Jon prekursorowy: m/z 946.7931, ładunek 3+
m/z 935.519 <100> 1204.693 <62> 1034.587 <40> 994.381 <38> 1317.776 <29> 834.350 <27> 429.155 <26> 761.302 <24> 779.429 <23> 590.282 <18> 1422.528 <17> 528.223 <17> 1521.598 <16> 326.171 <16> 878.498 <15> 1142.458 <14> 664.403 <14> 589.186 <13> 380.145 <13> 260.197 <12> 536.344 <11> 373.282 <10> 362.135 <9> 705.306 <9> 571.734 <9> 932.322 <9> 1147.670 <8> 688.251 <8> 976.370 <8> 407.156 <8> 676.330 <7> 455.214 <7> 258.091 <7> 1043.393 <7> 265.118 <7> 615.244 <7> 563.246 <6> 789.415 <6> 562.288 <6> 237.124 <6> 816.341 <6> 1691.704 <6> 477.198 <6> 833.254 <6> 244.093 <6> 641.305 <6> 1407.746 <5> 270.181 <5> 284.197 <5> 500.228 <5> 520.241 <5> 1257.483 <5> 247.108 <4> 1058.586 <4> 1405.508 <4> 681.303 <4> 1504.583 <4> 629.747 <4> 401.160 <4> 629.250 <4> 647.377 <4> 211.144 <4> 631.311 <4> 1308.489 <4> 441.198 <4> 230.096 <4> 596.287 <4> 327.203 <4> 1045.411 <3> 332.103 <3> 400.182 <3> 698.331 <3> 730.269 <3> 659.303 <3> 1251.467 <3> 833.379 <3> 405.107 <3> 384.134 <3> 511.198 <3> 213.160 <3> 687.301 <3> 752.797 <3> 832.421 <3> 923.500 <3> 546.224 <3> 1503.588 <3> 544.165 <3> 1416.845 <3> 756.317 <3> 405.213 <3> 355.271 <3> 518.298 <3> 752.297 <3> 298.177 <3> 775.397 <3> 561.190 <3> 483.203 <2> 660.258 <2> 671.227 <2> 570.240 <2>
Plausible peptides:
#1 YTDPIDEC[Carbamidomethyl]PC[Carbamidomethyl]GNVIGLVGVDQYLLK, 0.99
Modified residues: carbamidomethylation on C8 and carbamidomethylation on C10 | Molecular formula: C125H196N30O41S2 | Calculated monoisotopic mass: 2837.3616 Da | Error: -1.4 ppm | Intensity explained: 77% | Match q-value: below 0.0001
Ion assignments:
| m/z | ion |
|---|---|
| 260.197 | y2 |
| 373.282 | y3 |
| 536.344 | y4 |
| 664.403 | y5 |
| 779.429 | y6 |
| 878.498 | y7 |
| 935.519 | y8 |
| 1034.587 | y9 |
| 1147.670 | y10 |
| 1204.693 | y11 |
| 1317.776 | y12 |
| 1416.845 | y13 |
| 265.118 | b2 |
| 380.145 | b3 |
| 477.198 | b4 |
| 590.282 | b5 |
| 705.306 | b6 |
| 834.350 | b7 |
| 994.381 | b8 |
| 1251.467 | b10 |
| 1308.489 | b11 |
| 1422.528 | b12 |
| 1521.598 | b13 |
| 1691.704 | b15 |
| 355.271 | y3-H2O |
| 647.377 | y5-NH3 |
| 247.108 | b2-H2O |
| 362.135 | b3-H2O |
| 687.301 | b6-H2O |
| 816.341 | b7-H2O |
| 976.370 | b8-H2O |
| 1405.508 | b12-NH3 |
| 1503.588 | b13-H2O |
| 1504.583 | b13-NH3 |
| 237.124 | a2 |
| 562.288 | a5 |
| 211.144 | int(PI) |
| 213.160 | int(VI) |
| 230.096 | int(C[Carbamidomethyl]P-CO) |
| 244.093 | int(DQ) |
| 258.091 | int(C[Carbamidomethyl]P) |
| 270.181 | int(VIG) |
| 284.197 | int(IGL) |
| 326.171 | int(DPI) |
| 327.203 | int(NVI) |
| 332.103 | int(C[Carbamidomethyl]GN) |
| 400.182 | int(GVDQ) |
| 405.107 | int(DEC[Carbamidomethyl]) |
| 405.213 | int(QYL) |
| 407.156 | int(DQY) |
| 429.155 | int(PC[Carbamidomethyl]GN) |
| 441.198 | int(DPID) |
| 455.214 | int(PIDE) |
| 518.298 | int(QYLL) |
| 520.241 | int(DQYL) |
| 528.223 | int(PC[Carbamidomethyl]GNV) |
| 615.244 | int(PIDEC[Carbamidomethyl]) |
| 641.305 | int(PC[Carbamidomethyl]GNVI) |

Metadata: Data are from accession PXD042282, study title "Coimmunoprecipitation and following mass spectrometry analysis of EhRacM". The sample material stems from Entamoeba histolytica HM-1:IMSS. Recorded for this sample: strain: HM-1:IMSS; material: trophozoites; genotype: HA-EhRacM overexpression; treatment: DSP crosslinking; medium: BIS medium; extract: anti-HA co-immunoprecipitation eluate. The digesting enzyme was trypsin. The instrument used was Orbitrap Fusion Lumos.